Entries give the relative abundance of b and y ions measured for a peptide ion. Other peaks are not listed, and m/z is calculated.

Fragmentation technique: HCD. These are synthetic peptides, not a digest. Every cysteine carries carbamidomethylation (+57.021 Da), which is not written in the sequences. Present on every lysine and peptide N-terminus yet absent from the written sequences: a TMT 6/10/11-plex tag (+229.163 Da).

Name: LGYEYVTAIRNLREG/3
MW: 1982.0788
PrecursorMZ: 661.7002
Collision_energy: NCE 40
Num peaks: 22
343.254 19 b(1)
361.183 6 y(3)
400.276 17 b(2)
464.770 4 y(8)^2+
474.267 8 y(4)
515.294 3 y(9)^2+
563.339 37 b(3)
588.310 19 y(5)
646.359 15 y(11)^2+
692.382 100 b(4)
698.395 5 b(10)^2+
710.881 7 y(12)^2+
755.417 5 b(11)^2+
792.412 4 y(13)^2+
811.959 4 b(12)^2+
820.923 24 y(14)^2+
855.445 53 b(5)
928.532 3 y(8)
954.513 10 b(6)
1029.580 5 y(9)
1055.561 4 b(7)
1126.598 3 b(8)

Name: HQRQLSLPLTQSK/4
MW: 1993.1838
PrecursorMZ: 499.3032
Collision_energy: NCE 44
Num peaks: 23
184.118 1 b(1)^2+
232.158 4 y(2)^2+
248.147 2 b(2)^2+
298.182 1 b(5)^3+
326.198 22 b(3)^2+
327.193 4 b(6)^3+
367.229 13 b(1)
376.276 56 y(1)
390.227 26 b(4)^2+
446.769 31 b(5)^2+
463.308 76 y(2)
490.285 100 b(6)^2+
495.288 9 b(2)
546.827 36 b(7)^2+
591.366 17 y(3)
595.354 13 b(8)^2+
651.389 6 b(3)
651.896 2 b(9)^2+
692.414 9 y(4)
779.447 4 b(4)
892.531 4 b(5)
979.563 12 b(6)
1092.648 6 b(7)

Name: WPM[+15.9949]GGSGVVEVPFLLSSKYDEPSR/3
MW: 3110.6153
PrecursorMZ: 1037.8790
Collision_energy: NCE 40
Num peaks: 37
175.119 26 y(1)
262.151 3 y(2)
359.204 78 y(3)
416.250 96 b(1)
488.246 100 y(4)
513.302 4 b(2)
562.301 2 y(7)^2+
603.273 11 y(5)
605.817 4 y(8)^2+
649.333 7 y(9)^2+
660.338 9 b(3)
705.875 5 y(10)^2+
717.359 5 b(4)
762.417 6 y(11)^2+
774.381 6 b(5)
835.951 3 y(12)^2+
861.413 8 b(6)
884.478 35 y(13)^2+
918.434 43 b(7)
934.012 6 y(14)^2+
998.533 3 y(15)^2+
1017.503 34 b(8)
1048.067 2 y(16)^2+
1116.571 8 b(9)
1123.594 10 y(7)
1210.627 13 y(8)
1226.650 2 y(21)^2+
1245.614 16 b(10)
1297.659 29 y(9)
1312.695 2 b(20)^2+
1344.682 4 b(11)
1410.743 27 y(10)
1523.827 8 y(11)
1670.895 5 y(12)
1767.948 38 y(13)
1867.016 3 y(14)
1996.059 2 y(15)

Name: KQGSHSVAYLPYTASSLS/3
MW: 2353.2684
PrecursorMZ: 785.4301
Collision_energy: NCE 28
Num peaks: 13
219.134 3 y(2)
542.319 2 b(6)^2+
565.283 1 y(6)
591.853 4 b(7)^2+
627.372 12 b(8)^2+
708.904 30 b(9)^2+
765.446 100 b(10)^2+
813.972 2 b(11)^2+
825.399 2 y(8)
895.504 11 b(12)^2+
946.028 2 b(13)^2+
981.546 2 b(14)^2+
1025.062 2 b(15)^2+

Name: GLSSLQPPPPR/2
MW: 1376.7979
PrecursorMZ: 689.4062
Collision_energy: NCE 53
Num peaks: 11
175.119 42 y(1)
272.172 15 y(2)
287.192 59 b(1)
369.224 20 y(3)
400.276 38 b(2)
466.277 20 y(4)
487.308 53 b(3)
563.330 13 y(5)
574.340 100 b(4)
687.424 24 b(5)
815.482 12 b(6)

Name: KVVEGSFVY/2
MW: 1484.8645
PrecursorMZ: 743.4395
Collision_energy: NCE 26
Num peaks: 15
182.081 2 y(1)
281.150 5 y(2)
457.807 12 b(4)^2+
486.318 4 b(5)^2+
529.834 32 b(6)^2+
587.428 3 b(1)
603.368 98 b(7)^2+
652.903 100 b(8)^2+
686.497 2 b(2)
785.565 2 b(3)
914.608 2 b(4)
971.629 1 b(5)
1058.661 4 b(6)
1205.729 5 b(7)
1304.798 1 b(8)

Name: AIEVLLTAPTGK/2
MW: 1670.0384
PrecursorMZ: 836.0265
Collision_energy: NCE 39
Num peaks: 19
301.207 42 b(1)
376.276 12 y(1)
414.291 30 b(2)
433.297 19 y(2)
534.345 6 y(3)
543.334 81 b(3)
631.398 100 y(4)
642.402 67 b(4)
702.435 35 y(5)
755.486 59 b(5)
803.482 34 y(6)
868.570 33 b(6)
916.567 21 y(7)
969.618 13 b(7)
1029.651 16 y(8)
1040.655 5 b(8)
1128.719 6 y(9)
1257.762 5 y(10)
1370.846 2 y(11)

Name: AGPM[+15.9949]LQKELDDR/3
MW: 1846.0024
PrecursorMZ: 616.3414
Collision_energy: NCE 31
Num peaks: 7
175.119 43 y(1)
290.146 100 y(2)
301.207 10 b(1)
358.229 5 b(2)
665.384 5 b(8)^2+
779.439 48 b(10)^2+
836.953 14 b(11)^2+

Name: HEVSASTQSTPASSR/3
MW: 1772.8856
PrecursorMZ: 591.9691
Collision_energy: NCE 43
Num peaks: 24
175.119 33 y(1)
184.118 5 b(1)^2+
248.639 23 b(2)^2+
259.140 10 y(5)^2+
262.151 6 y(2)
298.174 19 b(3)^2+
341.690 29 b(4)^2+
349.183 11 y(3)
367.229 65 b(1)
377.208 7 b(5)^2+
420.220 20 y(4)
420.724 2 b(6)^2+
496.272 100 b(2)
517.273 73 y(5)
595.340 41 b(3)
618.321 12 y(6)
682.372 37 b(4)
705.353 36 y(7)
753.409 19 b(5)
833.411 9 y(8)
840.441 8 b(6)
934.459 4 y(9)
941.489 1 b(7)
1021.491 2 y(10)

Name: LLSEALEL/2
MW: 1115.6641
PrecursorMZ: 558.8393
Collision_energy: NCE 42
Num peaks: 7
132.102 22 y(1)
343.254 25 b(1)
456.338 26 b(2)
543.370 16 b(3)
672.413 100 b(4)
743.450 85 b(5)
856.534 9 b(6)

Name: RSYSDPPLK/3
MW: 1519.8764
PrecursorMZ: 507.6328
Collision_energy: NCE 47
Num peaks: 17
193.639 19 b(1)^2+
237.155 19 b(2)^2+
293.710 9 y(3)^2+
318.687 7 b(3)^2+
342.236 3 y(4)^2+
362.203 21 b(4)^2+
376.276 98 y(1)
386.271 11 b(1)
419.716 100 b(5)^2+
468.243 7 b(6)^2+
473.303 4 b(2)
489.360 48 y(2)
586.413 80 y(3)
636.367 4 b(3)
683.465 32 y(4)
723.399 9 b(4)
838.426 17 b(5)

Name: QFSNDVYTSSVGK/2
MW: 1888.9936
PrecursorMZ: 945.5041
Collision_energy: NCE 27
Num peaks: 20
358.229 65 b(1)
376.276 24 y(1)
433.297 73 y(2)
505.297 32 b(2)
532.366 16 y(3)
592.329 21 b(3)
619.398 17 y(4)
706.430 22 y(5)
807.477 40 y(6)
821.399 100 b(5)
920.468 56 b(6)
970.541 52 y(7)
1069.609 56 y(8)
1083.531 24 b(7)
1271.611 6 b(9)
1298.679 11 y(10)
1358.643 6 b(10)
1385.711 15 y(11)
1457.711 10 b(11)
1532.779 17 y(12)

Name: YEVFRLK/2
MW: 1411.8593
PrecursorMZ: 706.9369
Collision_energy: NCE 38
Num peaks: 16
376.276 100 y(1)
393.234 56 b(1)
396.768 5 y(4)^2+
446.303 34 y(5)^2+
462.761 29 b(5)^2+
489.360 64 y(2)
510.824 7 y(6)^2+
522.276 96 b(2)
621.345 64 b(3)
645.461 13 y(3)
768.413 27 b(4)
792.529 22 y(4)
891.598 36 y(5)
924.514 24 b(5)
1020.640 34 y(6)
1037.598 8 b(6)